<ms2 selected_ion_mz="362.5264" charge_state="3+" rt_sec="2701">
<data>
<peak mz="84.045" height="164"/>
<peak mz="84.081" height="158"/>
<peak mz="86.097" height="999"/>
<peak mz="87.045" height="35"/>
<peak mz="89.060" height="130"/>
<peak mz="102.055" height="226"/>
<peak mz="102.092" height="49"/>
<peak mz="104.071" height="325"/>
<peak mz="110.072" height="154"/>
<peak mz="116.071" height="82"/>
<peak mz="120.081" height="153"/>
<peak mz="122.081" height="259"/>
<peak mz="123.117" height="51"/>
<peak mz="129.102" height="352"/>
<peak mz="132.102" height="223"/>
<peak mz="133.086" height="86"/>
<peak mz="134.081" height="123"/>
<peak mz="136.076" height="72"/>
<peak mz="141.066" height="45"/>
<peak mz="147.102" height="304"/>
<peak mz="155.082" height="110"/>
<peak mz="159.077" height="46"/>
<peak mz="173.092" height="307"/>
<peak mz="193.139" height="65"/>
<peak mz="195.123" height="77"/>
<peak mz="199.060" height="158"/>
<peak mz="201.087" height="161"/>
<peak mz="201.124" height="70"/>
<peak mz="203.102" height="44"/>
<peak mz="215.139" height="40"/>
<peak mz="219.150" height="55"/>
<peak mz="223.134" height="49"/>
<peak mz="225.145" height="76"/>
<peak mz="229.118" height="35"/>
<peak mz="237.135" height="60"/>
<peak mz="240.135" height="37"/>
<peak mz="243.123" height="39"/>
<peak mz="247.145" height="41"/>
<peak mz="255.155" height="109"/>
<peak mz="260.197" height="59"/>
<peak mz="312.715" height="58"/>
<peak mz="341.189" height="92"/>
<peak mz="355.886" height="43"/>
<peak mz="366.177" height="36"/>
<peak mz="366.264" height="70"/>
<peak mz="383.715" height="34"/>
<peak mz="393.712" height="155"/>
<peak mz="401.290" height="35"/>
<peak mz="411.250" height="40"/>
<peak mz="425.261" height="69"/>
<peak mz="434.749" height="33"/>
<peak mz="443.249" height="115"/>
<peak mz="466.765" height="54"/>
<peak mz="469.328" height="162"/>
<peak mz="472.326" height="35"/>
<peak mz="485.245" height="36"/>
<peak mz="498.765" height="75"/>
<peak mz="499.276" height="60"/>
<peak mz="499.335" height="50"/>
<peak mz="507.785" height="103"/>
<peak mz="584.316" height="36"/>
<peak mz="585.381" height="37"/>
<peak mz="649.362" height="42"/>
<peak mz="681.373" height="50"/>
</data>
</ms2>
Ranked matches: {"AEVHELM[+15.9949]KL": 0.99}
Intensity explained: 41%
Interpreted peaks: 84.045 = imm E-H2O, 84.081 = imm K-NH3, 86.097 = imm L/I, 102.055 = imm E, 110.072 = imm H, 132.102 = y(1), 173.092 = a(2), 201.087 = b(2), 260.197 = y(2), 366.177 = internal EVH, 393.712 = y(6)++, 411.250 = y(7)-CH4SO++, 443.249 = y(7)++, 498.765 = y(8)-H2O++, 649.362 = y(5)

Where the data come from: Sample species: Homo sapiens. Experimental condition: strain: HMy2.C1R transfected with HLA-B*40:02; material: B lymphoblastoid cells; extract: HLA class I-bound peptides (W6/32 immunoaffinity, acid elution). These peptides were analyzed without prior protease digestion. How were the spectra acquired? On Q Exactive, using HCD.